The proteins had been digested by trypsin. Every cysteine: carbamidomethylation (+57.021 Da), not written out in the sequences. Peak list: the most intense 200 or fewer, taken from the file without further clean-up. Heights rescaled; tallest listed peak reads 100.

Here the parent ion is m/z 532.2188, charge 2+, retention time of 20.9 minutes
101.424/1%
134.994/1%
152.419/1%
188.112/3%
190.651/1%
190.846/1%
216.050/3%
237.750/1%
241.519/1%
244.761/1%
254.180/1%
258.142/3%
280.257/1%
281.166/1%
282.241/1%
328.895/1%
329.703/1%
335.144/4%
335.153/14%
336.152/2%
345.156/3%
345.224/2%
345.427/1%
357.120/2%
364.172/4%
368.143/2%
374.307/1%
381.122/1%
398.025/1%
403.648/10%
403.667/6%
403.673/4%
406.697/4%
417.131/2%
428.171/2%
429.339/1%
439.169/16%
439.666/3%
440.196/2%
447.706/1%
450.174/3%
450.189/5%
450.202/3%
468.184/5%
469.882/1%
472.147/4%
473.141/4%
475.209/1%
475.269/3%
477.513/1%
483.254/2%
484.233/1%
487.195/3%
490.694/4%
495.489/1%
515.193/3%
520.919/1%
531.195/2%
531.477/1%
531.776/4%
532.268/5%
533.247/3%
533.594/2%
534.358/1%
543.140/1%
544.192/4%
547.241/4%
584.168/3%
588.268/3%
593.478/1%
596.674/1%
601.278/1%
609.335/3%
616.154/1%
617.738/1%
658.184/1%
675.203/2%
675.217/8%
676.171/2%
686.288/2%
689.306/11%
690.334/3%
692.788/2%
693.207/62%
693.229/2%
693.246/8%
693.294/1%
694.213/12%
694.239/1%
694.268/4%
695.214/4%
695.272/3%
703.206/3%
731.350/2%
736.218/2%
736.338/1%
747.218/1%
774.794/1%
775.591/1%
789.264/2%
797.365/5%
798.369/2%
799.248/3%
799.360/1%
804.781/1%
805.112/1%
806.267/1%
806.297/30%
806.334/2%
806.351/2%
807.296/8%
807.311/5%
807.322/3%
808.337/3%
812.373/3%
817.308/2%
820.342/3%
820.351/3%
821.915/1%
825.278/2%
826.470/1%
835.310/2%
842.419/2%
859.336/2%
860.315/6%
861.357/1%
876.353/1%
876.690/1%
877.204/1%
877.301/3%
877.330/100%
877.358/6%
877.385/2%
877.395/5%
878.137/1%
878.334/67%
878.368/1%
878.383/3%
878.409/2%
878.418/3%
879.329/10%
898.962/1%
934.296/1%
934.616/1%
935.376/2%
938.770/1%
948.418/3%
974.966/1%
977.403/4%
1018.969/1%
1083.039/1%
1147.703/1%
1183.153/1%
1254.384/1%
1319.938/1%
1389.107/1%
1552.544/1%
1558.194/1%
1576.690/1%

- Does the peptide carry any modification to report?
  Affirmative: phosphorylation on Y5.

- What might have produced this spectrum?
  SVALY(+79.97)DCR
Confidence: almost certain, 99%

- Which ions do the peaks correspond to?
  b3 = 258.142 | y2 = 335.153 | int LY(+79.97) = 357.120 | y5 2+ = 403.648 | y6 2+ = 439.169 | y3 = 450.174 | int LY(+79.97)D = 472.147 | y4-H2O = 675.203 | y4-NH3 = 676.171 | y4 = 693.207 | y5-NH3 = 789.264 | y5 = 806.297 | y5 isotope = 807.296 | y6-H2O = 859.336 | y6-NH3 = 860.315 | y6 = 877.330